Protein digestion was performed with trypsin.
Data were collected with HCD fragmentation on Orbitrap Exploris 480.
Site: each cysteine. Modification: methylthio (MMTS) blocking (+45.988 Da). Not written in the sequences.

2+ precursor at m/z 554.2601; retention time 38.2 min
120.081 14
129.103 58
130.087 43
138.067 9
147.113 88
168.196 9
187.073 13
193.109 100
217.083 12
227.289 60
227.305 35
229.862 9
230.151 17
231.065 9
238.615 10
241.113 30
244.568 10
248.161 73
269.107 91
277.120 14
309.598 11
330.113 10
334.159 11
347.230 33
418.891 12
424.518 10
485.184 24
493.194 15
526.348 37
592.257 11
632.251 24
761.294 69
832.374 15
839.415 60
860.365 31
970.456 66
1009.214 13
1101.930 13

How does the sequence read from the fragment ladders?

With m/z 554.2601 and charge 2+, the precursor has a neutral mass of 1106.506 Da.

Reading from the C-terminal end, the y series starts at water plus a proton (19.018):
y1 147.113: +128.095 = K
y2 248.161: +101.048 = T
y3 347.230: +99.069 = V
y? 839.415: +492.185 = residues left unassigned
y? 970.456: +131.041 = M
Whole peptide (MH+) minus the last y ion: 137.06 = H

b series, N-terminal residue first, counted from a proton (1.007):
b2 269.107: +268.100 = possibly H + M
b4 485.184: +216.077 = possibly D + T, or E + S
b5 632.251: +147.067 = F
b6 761.294: +129.043 = E
b7 860.365: +99.071 = V
Delta (MH+ - H2O - last b): 229.14 = possibly K + T

Putting the steps together: HM(216.077 Da)FEVTK. This is not a full sequence.

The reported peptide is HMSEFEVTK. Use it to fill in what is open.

The gap of 216.077 is SE, calculated 216.075.
Its calculated mass is 1106.507 Da, and the precursor gives 1106.506.

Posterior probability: 0.99
Peak annotations: 147.113 y1, 248.161 y2, 347.230 y3, 839.415 y7, 970.456 y8, 269.107 b2, 485.184 b4, 632.251 b5, 761.294 b6, 860.365 b7, 129.103 y1-H2O, 130.087 y1-NH3, 230.151 y2-H2O, 241.113 a2, 832.374 a7, 217.083 internal-SE, 277.120 internal-EF, 493.194 internal-SEFE, 120.081 F immonium